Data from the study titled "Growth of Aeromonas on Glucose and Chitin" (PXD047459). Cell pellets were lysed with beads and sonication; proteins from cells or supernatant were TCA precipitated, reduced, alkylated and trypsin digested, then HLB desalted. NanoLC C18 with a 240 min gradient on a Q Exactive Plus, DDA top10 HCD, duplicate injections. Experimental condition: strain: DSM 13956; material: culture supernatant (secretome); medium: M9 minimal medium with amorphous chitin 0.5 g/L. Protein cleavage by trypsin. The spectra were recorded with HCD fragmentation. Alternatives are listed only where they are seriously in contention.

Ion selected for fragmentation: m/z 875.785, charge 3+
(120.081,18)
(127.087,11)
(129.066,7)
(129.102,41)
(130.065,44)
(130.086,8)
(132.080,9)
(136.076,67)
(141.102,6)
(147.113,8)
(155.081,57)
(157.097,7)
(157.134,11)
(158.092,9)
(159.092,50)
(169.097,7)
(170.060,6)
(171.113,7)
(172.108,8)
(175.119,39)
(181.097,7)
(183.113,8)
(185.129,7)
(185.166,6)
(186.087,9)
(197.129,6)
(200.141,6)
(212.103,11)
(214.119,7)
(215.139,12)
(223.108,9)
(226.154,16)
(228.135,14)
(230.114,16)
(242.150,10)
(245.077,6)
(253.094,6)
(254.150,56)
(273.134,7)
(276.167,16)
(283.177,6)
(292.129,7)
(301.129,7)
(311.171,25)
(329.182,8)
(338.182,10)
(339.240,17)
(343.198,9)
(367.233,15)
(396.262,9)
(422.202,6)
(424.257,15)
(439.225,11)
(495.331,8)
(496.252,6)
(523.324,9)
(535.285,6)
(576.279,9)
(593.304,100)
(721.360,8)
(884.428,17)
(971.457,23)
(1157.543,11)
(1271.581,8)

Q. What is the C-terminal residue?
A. Arginine, written R.

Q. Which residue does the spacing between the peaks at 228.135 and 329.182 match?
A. The residue mass of threonine (T) is 101.048, which matches the gap of 101.047.

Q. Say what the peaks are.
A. PG-CO internal = 127.09; GV-CO internal = 129.10; Y immonium = 136.08; PG internal = 155.08; GV internal = 157.10; y1-NH3+ = 158.09; W immonium = 159.09; GL internal = 171.11; y1+ = 175.12; VP internal = 197.13; a3+ = 200.14; TQ-H2O internal = 212.10; VN internal = 214.12; LT internal = 215.14; b3+ = 228.14; TQ internal = 230.11; QL internal = 242.15; VPG internal = 254.15; NW-CO internal = 273.13; YQ internal = 292.13; NW internal = 301.13; b4-H2O+ = 311.17; b4+ = 329.18; y2+ = 338.18; LTQ internal = 343.20; PGVI internal = 367.23; y3-NH3+ = 422.20; PGVIG internal = 424.26; y4+ = 496.25; PGVIGV internal = 523.32; y5-NH3+ = 576.28; y5+ = 593.30; y6+ = 721.36; y7+ = 884.43; y8+ = 971.46; y9+ = 1157.54; y10+ = 1271.58

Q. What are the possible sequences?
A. GGLTQLYVPGVIGVNWSYQPGTYR
Confidence: secure, 98%
Other contenders: nothing close

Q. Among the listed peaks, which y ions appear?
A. y1, y2, y4, y5, y6, y7, y8, y9 and y10.

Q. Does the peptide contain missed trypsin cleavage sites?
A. Missed sites: 0.

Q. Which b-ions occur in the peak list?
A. b3 and b4.

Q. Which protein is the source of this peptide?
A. OprD family porin (OB935_18390, A0AAP4J8E2, Aeromonas bestiarum), residues 165 to 188.